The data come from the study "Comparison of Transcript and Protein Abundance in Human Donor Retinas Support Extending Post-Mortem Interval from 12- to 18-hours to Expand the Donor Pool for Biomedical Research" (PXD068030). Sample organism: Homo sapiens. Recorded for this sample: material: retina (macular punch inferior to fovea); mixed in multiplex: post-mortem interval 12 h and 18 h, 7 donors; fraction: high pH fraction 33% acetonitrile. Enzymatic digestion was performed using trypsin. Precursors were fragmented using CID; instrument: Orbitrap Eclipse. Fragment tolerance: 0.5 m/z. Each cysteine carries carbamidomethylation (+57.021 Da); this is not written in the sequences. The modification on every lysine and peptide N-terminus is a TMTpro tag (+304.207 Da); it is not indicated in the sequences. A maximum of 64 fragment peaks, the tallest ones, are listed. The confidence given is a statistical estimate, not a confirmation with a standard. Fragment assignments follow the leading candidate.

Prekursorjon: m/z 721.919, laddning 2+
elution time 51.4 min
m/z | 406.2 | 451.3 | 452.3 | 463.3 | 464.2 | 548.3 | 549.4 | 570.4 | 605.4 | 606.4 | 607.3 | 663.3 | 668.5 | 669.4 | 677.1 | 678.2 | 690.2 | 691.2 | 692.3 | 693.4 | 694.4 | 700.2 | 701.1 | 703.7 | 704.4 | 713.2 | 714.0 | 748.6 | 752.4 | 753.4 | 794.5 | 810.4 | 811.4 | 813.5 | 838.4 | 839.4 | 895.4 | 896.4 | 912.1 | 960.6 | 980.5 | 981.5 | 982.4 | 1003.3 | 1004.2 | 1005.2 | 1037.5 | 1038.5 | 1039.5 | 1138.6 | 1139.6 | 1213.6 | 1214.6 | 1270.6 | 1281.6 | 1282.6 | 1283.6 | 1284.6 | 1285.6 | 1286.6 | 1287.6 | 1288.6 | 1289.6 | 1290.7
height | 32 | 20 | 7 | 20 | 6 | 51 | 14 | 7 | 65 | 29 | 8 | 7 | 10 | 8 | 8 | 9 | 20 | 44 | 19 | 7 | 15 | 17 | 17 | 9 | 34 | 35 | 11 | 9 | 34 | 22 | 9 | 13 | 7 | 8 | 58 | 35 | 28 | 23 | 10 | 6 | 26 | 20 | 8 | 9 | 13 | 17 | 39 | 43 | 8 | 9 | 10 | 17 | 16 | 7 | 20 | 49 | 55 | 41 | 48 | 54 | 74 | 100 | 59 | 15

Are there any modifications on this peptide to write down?
Modifications to report: none.

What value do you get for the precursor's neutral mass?
1441.823 Da, i.e. (m/z − 1.00728) × 2.

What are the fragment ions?
451.3: y1 +K
548.3: y2 +P
605.4: y3 +G
752.4: y4 +F
980.5: y6 +PM
1037.5: y7 +G
406.2: b1 +T
463.3: b2 +G
691.2: b4 +PM
838.4: b5 +F
895.4: b6 +G
663.3: a4
810.4: a5
713.2: precursor-H2O^2
452.3: y1 13C
464.2: b2 13C
549.4: y2 13C
606.4: y3 13C
692.3: b4 13C
839.4: b5 13C
981.5: y6 13C

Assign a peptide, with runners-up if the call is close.
* TGPMFGPK (99%)

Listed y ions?
y1, y2, y3, y4, y6 and y7.

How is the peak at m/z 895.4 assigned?
The peak at m/z 895.4 is the ion b6, which here means the first 6 residues (TGPMFG), charge 1+.

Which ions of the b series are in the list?
b1, b2, b4, b5 and b6.